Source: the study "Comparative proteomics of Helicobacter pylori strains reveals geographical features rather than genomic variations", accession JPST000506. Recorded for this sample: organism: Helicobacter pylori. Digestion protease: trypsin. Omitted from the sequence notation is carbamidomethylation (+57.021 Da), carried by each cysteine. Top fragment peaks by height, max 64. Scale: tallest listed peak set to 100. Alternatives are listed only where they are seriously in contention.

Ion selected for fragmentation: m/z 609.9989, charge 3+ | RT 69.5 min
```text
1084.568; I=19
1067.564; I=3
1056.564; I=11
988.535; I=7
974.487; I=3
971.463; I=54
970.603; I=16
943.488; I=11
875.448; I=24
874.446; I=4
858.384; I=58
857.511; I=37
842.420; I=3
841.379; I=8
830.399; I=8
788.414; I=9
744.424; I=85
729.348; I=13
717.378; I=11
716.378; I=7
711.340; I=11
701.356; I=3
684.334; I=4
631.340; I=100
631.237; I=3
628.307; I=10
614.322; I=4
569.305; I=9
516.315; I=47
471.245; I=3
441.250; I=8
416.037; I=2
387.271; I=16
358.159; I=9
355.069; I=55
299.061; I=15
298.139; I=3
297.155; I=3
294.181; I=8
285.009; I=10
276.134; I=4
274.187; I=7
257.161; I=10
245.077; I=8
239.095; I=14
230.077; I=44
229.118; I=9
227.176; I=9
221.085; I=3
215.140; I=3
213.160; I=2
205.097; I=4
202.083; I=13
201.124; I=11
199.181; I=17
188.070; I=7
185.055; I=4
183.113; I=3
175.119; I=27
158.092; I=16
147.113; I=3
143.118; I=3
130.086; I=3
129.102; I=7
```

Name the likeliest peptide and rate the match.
{"EDRLNTELLLDEIVR": "almost certain"}

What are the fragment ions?
ion	m/z
y1-NH3	158.092
y1	175.119
int LL-CO	199.181
int LD-CO	201.124
int IV	213.160
int LL	227.176
int LD	229.118
b2	245.077
y2-NH3	257.161
y2	274.187
int LDE	358.159
y3	387.271
int LLDE	471.245
y4	516.315
y5-NH3	614.322
b5	628.307
y5	631.340
a6	701.356
b6-H2O	711.340
b6	729.348
y6	744.424
a7	830.399
b7-NH3	841.379
y7	857.511
b7	858.384
y8	970.603
a9	1056.564
b9	1084.568

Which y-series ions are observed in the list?
y1, y2, y3, y4, y5, y6, y7 and y8.

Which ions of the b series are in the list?
b2, b5, b6, b7 and b9.

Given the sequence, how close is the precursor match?
We calculate m/z 609.9985, so the error is +0.6 ppm.